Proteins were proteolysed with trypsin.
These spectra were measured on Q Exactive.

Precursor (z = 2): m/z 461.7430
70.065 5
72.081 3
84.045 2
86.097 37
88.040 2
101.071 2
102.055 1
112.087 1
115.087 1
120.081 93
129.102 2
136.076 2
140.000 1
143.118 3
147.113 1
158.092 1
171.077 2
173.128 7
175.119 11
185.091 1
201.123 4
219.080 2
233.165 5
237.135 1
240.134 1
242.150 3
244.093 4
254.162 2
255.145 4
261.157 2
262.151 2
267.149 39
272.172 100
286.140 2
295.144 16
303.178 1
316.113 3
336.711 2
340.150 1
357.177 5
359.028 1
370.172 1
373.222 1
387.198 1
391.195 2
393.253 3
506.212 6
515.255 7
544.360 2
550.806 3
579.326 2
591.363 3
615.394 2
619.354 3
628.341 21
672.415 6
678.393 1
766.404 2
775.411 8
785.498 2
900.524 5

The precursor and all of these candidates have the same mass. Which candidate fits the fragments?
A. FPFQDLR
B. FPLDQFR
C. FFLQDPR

Option C: FFLQDPR.

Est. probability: 99%
Assigned peaks:
m/z 70.065: P immonium
m/z 84.045: Q-17 immonium
m/z 86.097: L/I immonium
m/z 88.040: D immonium
m/z 101.071: Q immonium
m/z 112.087: R-17 immonium
m/z 120.081: F immonium
m/z 158.092: y1-17
m/z 175.119: y1
m/z 242.150: internal LQ
m/z 244.093: internal QD
m/z 254.162: y2-18
m/z 255.145: y2-17
m/z 267.149: a2
m/z 272.172: y2
m/z 295.144: b2
m/z 357.177: internal LQD
m/z 370.172: y3-17
m/z 387.198: y3
m/z 515.255: y4
m/z 628.341: y5
m/z 775.411: y6